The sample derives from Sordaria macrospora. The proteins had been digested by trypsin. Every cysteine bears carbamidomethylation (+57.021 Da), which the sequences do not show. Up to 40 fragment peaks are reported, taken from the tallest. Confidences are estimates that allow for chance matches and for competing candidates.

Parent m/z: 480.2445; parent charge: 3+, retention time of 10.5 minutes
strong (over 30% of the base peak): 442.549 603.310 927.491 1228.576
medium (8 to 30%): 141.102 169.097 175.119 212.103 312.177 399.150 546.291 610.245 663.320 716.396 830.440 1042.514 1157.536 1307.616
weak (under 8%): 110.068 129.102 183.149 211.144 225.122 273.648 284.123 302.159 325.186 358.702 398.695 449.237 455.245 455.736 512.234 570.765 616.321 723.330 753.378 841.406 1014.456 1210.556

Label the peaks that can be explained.
ion	m/z
y1	175.119
y2	312.177
y3	449.237
y3++	225.122
y4	546.291
y4++	273.648
y5	603.310
y5++	302.159
y6	716.396
y6++	358.702
y7	830.440
y8	927.491
y9	1042.514
y10	1157.536
y11	1228.576
y12++	663.320
y12+++	442.549
b2	211.144
b5	512.234
b7	723.330
y8-NH3++	455.736
y10-NH3++	570.765
y12-H2O	1307.616
a2	183.149
int. PA-CO	141.102
int. PA	169.097
int. PN	212.103
int. PAD	284.123
int. PNL	325.186
int. PADD	399.150
int. PADDPN	610.245
int. PNLGPH	616.321

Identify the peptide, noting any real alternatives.
IPADDPNLGPHHR
Estimated confidence: 99%
Lower-ranked matches: none found